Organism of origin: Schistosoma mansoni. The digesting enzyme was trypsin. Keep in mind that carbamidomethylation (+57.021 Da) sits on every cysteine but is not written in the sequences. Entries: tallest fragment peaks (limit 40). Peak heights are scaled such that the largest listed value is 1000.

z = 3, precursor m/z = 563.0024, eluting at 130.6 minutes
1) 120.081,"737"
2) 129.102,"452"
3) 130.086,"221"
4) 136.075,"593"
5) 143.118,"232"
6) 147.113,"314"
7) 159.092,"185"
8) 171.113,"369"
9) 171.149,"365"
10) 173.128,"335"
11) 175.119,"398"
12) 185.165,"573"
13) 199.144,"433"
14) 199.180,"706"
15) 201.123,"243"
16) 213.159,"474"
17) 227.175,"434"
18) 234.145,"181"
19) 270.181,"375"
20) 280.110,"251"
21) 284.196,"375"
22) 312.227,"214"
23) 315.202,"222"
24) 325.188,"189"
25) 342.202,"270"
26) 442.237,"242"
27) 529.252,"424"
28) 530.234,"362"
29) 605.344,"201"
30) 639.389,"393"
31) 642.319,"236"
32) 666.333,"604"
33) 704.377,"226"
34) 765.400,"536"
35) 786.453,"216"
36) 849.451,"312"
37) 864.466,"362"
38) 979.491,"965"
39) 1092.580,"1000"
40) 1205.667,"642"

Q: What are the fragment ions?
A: 129.102 y1-H2O, 130.086 y1-NH3, 143.118 a2, 147.113 y1, 171.113 b2, 234.145 y2, 270.181 GIV internal, 284.196 b3, 312.227 IVV internal, 342.202 LLD internal, 442.237 y4, 666.333 y6, 765.400 y7, 864.466 y8, 979.491 y9, 1092.580 y10, 1205.667 y11

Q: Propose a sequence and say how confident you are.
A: LGIVVLLDVVHSHASK (0.99)

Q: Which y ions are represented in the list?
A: y1, y2, y4, y6, y7, y8, y9, y10 and y11.

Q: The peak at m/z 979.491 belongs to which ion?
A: m/z: 979.491 | Ion: y9 | Description: the last 9 residues (DVVHSHASK), charge 1+